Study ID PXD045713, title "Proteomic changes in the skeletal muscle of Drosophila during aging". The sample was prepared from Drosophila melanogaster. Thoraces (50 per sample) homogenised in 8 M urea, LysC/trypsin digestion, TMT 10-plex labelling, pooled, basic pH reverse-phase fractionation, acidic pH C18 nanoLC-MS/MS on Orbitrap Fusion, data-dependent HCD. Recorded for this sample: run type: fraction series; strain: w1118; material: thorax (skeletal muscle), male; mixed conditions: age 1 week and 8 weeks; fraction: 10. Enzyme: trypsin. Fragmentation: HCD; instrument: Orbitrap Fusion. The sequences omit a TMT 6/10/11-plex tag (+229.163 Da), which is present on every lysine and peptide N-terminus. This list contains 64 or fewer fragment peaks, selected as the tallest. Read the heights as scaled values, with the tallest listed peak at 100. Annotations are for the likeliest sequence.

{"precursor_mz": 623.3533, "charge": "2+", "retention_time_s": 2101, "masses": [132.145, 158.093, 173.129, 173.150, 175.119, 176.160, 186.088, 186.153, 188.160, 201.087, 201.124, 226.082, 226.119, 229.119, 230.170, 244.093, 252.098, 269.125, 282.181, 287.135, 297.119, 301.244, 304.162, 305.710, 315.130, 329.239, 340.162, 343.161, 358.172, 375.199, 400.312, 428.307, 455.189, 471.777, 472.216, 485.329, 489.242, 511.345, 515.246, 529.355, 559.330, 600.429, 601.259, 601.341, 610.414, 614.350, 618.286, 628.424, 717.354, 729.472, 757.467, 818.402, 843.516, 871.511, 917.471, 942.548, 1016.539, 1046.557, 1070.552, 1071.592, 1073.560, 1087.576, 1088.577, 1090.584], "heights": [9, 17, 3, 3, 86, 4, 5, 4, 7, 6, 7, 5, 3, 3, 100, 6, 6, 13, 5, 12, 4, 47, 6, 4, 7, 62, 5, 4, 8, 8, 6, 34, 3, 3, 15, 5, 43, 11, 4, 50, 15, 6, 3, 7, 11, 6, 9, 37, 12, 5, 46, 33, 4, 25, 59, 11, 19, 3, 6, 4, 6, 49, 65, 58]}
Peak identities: 175.119 y1 +R, 304.162 y2 +E, 375.199 y3 +A, 489.242 y4 +N, 618.286 y5 +E, 717.354 y6 +V, 818.402 y7 +T, 917.471 y8 +V, 329.239 b1 +V, 428.307 b2 +V, 529.355 b3 +T, 628.424 b4 +V, 757.467 b5 +E, 871.511 b6 +N, 942.548 b7 +A, 1071.592 b8 +E, 158.093 y1-NH3, 287.135 y2-NH3, 358.172 y3-NH3, 472.216 y4-NH3, 601.259 y5-NH3, 511.345 b3-H2O, 610.414 b4-H2O, 301.244 a1, 400.312 a2, 600.429 a4, 729.472 a5, 843.516 a6, 614.350 p-H2O(2+), 173.129 int(VT-CO), 186.088 int(NA), 201.087 int(AE), 201.124 int(VT), 226.082 int(EN-H2O), 229.119 int(VE), 244.093 int(EN), 297.119 int(ENA-H2O), 315.130 int(ENA), 343.161 int(VEN), 230.170 tag ion
Matches:
1. VVTVENAER - near certain
Formula: C50[13C]4H93N14[15N]O18 | Mass error: -0.6 ppm | Intensity explained: 73% | Protein: Isocitrate dehydrogenase (NAD(+)) 3 non-catalytic subunit gamma, isoform A (Idh3g, Q8MT18) | Position in protein: 194-202 | Observed mass: 1244.692 Da